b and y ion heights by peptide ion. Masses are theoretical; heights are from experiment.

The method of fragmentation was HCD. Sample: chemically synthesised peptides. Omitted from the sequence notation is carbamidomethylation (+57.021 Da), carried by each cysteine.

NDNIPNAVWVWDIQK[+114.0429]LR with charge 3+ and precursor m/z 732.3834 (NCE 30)
175.119(14) "y1+"
230.077(91) "b2+"
288.203(11) "y2+"
344.120(88) "b3+"
386.245(2) "y5++"
457.204(29) "b4+"
530.341(15) "y3+"
536.799(9) "y7++"
586.333(3) "y8++"
658.399(30) "y4+"
679.372(5) "y9++"
728.907(2) "y10++"
739.337(8) "b7+"
764.425(3) "y11++"
771.484(29) "y5+"
838.405(14) "b8+"
869.973(75) "y13++"
886.510(49) "y6+"
926.515(7) "y14++"
1024.485(5) "b9+"
1072.590(100) "y7+"
1123.553(3) "b10+"
1171.658(39) "y8+"
1357.738(48) "y9+"
1456.806(7) "y10+"
1527.843(3) "y11+"

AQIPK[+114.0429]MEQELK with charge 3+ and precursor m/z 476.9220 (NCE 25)
147.113(5) "y1+"
200.103(41) "b2+"
260.197(6) "y2+"
313.187(8) "b3+"
389.239(1) "y3+"
510.263(4) "y7++"
517.298(4) "y4+"
558.790(100) "y8++"
615.332(41) "y9++"
646.341(8) "y5+"
777.381(8) "y6+"
1019.519(2) "y7+"
1116.572(2) "y8+"

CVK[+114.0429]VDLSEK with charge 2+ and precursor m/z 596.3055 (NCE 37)
147.113(55) "y1+"
260.106(27) "b2+"
276.155(29) "y2+"
363.187(64) "y3+"
415.215(4) "b6++"
466.756(6) "y7++"
476.271(65) "y4+"
502.244(34) "b3+"
516.290(5) "y8++"
591.298(84) "y5+"
601.313(6) "b4+"
690.367(100) "y6+"
829.424(3) "b6+"
916.456(2) "b7+"
932.505(76) "y7+"
1031.573(6) "y8+"

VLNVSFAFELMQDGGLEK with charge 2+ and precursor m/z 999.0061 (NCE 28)
147.113(7) "y1+"
213.160(22) "b2+"
276.155(7) "y2+"
327.203(100) "b3+"
426.271(26) "b4+"
446.261(7) "y4+"
503.282(24) "y5+"
513.303(15) "b5+"
618.309(30) "y6+"
660.372(9) "b6+"
731.409(17) "b7+"
746.368(37) "y7+"
877.408(52) "y8+"
990.492(78) "y9+"
1007.520(11) "b9+"
1119.535(52) "y10+"
1266.604(91) "y11+"
1337.641(85) "y12+"
1484.709(39) "y13+"
1571.741(63) "y14+"
1670.809(9) "y15+"